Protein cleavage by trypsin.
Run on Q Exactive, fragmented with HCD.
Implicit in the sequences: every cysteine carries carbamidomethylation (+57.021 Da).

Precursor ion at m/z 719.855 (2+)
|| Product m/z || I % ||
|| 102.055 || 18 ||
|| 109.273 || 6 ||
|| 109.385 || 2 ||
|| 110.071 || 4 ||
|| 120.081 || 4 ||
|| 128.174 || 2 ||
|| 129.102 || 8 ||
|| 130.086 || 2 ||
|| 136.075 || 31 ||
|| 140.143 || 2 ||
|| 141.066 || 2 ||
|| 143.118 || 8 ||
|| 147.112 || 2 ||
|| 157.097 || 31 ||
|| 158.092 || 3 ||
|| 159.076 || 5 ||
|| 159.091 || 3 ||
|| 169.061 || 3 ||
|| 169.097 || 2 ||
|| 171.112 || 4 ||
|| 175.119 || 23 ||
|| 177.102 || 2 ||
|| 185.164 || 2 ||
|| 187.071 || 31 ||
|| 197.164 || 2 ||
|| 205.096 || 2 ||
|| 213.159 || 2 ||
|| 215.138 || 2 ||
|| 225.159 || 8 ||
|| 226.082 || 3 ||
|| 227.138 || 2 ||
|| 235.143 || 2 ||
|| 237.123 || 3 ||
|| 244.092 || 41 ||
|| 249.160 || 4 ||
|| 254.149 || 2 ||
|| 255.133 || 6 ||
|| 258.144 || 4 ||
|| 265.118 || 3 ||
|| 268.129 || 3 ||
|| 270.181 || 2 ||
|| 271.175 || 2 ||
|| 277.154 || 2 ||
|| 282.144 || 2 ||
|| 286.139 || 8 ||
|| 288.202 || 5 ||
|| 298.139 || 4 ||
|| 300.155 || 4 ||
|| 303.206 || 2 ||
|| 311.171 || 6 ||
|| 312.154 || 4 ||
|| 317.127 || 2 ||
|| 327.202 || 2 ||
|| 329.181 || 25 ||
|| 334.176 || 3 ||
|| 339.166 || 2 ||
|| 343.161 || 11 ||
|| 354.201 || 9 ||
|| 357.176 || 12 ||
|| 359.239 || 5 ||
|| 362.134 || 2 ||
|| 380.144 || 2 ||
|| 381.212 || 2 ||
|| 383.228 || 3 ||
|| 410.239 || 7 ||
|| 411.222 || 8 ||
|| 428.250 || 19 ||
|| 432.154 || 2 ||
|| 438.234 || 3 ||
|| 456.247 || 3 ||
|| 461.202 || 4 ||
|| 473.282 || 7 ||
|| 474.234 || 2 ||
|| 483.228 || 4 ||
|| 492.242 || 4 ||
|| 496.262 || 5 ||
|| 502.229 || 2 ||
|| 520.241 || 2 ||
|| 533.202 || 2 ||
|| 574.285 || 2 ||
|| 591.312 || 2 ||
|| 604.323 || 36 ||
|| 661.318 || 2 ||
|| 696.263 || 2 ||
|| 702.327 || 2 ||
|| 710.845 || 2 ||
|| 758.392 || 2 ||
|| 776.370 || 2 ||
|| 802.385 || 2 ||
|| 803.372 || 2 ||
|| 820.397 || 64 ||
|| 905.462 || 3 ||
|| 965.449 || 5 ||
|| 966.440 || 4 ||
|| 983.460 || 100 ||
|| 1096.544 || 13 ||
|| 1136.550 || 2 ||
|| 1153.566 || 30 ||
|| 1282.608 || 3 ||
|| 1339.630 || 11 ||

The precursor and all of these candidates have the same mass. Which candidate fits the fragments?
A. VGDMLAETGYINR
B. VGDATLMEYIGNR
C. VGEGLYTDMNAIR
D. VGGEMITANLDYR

C, i.e. VGEGLYTDMNAIR.

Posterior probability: 0.99
Fragment ions:
102.055	imm. E
129.102	a2
136.075	imm. Y
143.118	int. GL-CO
157.097	b2
158.092	y1-NH3
159.076	int. GE-CO
169.061	int. GE-H2O
171.112	int. GL
175.119	y1
187.071	int. GE
226.082	int. GEG-H2O
237.123	int. YT-CO
244.092	int. GEG
249.160	int. LY-CO
258.144	a3
265.118	int. YT
268.129	b3-H2O
271.175	y2-NH3
277.154	int. LY
282.144	int. EGL-H2O
286.139	b3
288.202	y2
300.155	int. EGL
317.127	int. MNA
334.176	int. GLY
343.161	b4
357.176	int. GEGL
359.239	y3
362.134	int. YTD-H2O
380.144	int. YTD
428.250	a5
432.154	int. DMNA
438.234	b5-H2O
456.247	b5
473.282	y4
483.228	y8-H2O++
604.323	y5
661.318	y12-H2O++
702.327	y6-NH3
710.845	precursor-H2O++
802.385	y7-H2O
803.372	y7-NH3
820.397	y7
965.449	y8-H2O
983.460	y8
1096.544	y9
1153.566	y10
1282.608	y11
1339.630	y12